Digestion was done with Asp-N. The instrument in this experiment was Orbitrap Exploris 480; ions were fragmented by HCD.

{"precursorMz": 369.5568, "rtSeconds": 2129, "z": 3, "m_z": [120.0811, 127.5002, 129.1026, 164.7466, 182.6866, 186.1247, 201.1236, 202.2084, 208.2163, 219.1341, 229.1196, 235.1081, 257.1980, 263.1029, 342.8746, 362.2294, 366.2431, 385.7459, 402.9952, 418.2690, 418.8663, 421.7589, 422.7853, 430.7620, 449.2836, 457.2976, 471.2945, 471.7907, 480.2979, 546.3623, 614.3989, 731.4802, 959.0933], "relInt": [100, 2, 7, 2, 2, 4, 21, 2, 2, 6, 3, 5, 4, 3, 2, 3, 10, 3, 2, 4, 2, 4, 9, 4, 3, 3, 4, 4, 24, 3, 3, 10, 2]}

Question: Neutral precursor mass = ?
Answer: Subtract 1.00728 from the m/z and multiply the result by 3: 1105.649 Da.

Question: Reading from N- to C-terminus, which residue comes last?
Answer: Residue: valine (V).

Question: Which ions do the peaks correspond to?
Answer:
immonium F: 120.08
internal-GK: 186.12
y2-H2O: 201.12
y2: 219.13
internal-DL: 229.12
a2: 235.11
internal-KK: 257.20
b2: 263.10
y7 2+: 366.24
y4: 418.27
y8 2+: 422.79
y9-H2O 2+: 471.29
y9-NH3 2+: 471.79
y9 2+: 480.30
y5: 546.36
y7: 731.48

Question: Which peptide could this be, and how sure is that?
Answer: FDLGKKKATV
Match probability: 99%

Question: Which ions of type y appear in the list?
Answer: y2, y4, y5, y7, y8 and y9.

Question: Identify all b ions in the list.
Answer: b2.